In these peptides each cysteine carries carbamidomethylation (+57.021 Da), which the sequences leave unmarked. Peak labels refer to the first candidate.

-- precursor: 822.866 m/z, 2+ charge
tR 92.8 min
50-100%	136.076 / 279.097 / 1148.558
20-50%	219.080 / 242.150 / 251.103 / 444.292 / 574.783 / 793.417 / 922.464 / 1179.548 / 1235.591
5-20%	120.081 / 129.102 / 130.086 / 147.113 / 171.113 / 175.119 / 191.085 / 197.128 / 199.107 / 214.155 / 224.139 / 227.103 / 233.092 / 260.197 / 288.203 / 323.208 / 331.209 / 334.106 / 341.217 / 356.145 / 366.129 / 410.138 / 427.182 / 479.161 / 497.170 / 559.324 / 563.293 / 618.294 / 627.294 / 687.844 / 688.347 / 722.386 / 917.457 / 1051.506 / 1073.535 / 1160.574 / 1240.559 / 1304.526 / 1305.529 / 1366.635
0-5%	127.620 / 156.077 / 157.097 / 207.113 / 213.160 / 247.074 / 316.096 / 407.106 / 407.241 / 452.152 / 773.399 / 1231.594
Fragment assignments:
* 175.119 = y1 +R
* 331.209 = y3 +GV
* 444.292 = y4 +L
* 559.324 = y5 +D
* 722.386 = y6 +Y
* 793.417 = y7 +A
* 922.464 = y8 +E
* 1051.506 = y9 +E
* 1148.558 = y10 +P
* 574.783 = y10²⁺
* 1235.591 = y11 +S
* 618.294 = y11²⁺
* 1366.635 = y12 +M
* 279.097 = b2 +YD
* 410.138 = b3 +M
* 497.170 = b4 +S
* 479.161 = b4-H2O
* 251.103 = a2
* 129.102 = internal GV-CO
* 157.097 = internal GV
* 171.113 = internal LG
* 191.085 = internal MS-CO
* 199.107 = internal PE-CO
* 219.080 = internal MS
* 227.103 = internal PE
* 247.074 = internal DM
* 316.096 = internal DMS-H2O
* 334.106 = internal DMS
* 356.145 = internal PEE
* 427.182 = internal PEEA
* 136.076 = immonium Y
Candidate: YDMSPEEAYDLGVR - 0.99
Species: Nematostella vectensis; Measured neutral mass: 1643.717 Da; Stretches of unproven order: Y1-D2, G12-V13

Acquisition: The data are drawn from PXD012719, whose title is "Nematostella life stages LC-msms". Taxon: Nematostella vectensis. Cleaved with trypsin. Instrument: Q Exactive; fragmentation: HCD.